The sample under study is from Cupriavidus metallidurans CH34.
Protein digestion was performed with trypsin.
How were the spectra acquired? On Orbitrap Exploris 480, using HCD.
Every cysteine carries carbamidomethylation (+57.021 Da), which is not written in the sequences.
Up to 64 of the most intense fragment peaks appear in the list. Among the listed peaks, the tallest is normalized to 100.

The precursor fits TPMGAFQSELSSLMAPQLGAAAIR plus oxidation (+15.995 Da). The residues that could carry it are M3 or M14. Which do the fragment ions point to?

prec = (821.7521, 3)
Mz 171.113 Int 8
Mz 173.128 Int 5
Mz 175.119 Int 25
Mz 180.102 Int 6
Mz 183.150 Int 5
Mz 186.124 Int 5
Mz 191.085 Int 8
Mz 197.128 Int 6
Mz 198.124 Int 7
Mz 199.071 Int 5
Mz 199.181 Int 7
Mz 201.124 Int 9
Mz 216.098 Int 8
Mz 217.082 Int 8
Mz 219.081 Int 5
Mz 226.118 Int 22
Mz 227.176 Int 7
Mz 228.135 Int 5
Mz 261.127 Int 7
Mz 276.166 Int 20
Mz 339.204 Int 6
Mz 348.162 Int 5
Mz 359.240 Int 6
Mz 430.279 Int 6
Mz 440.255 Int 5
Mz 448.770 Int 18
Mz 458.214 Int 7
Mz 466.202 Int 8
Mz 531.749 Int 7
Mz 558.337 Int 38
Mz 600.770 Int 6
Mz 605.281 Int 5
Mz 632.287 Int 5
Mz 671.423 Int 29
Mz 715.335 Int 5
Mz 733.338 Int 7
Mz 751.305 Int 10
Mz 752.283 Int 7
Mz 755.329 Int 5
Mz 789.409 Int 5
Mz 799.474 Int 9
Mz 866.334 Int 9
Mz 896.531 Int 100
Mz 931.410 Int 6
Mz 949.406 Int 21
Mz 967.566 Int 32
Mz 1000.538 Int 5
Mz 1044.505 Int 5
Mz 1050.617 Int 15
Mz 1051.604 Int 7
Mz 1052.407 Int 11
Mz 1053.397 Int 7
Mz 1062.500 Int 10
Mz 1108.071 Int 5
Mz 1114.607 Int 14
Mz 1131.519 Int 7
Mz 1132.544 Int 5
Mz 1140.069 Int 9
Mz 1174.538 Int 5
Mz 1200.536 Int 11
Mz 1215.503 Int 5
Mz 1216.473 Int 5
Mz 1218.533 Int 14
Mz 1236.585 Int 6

For b9 at 949.406, b10 at 1062.500 and y11 at 1114.607, M14 gives a match and placement on M3 gives none. M14 is the site: TPMGAFQSELSSLM[+15.9949]APQLGAAAIR.

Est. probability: 99%
Annotation:
* 171.113 = a2
* 173.128 = internal-LS-CO
* 175.119 = y1
* 191.085 = internal-M[+15.9949]A-CO
* 198.124 = internal-PQ-CO
* 199.071 = internal-SE-H2O
* 201.124 = internal-LS
* 216.098 = internal-QS
* 217.082 = internal-SE
* 219.081 = internal-M[+15.9949]A
* 226.118 = internal-PQ
* 261.127 = internal-LM[+15.9949]
* 339.204 = internal-PQL
* 348.162 = internal-SLM[+15.9949]
* 359.240 = y3
* 430.279 = y4
* 440.255 = y9-NH3++
* 448.770 = y9++
* 458.214 = b5
* 558.337 = y6
* 605.281 = b6
* 632.287 = internal-PMGAFQ
* 671.423 = y7
* 715.335 = b7-H2O
* 733.338 = b7
* 799.474 = y8
* 896.531 = y9
* 931.410 = b9-H2O
* 949.406 = b9
* 967.566 = y10
* 1062.500 = b10
* 1114.607 = y11
* 1131.519 = b11-H2O
* 1218.533 = b12-H2O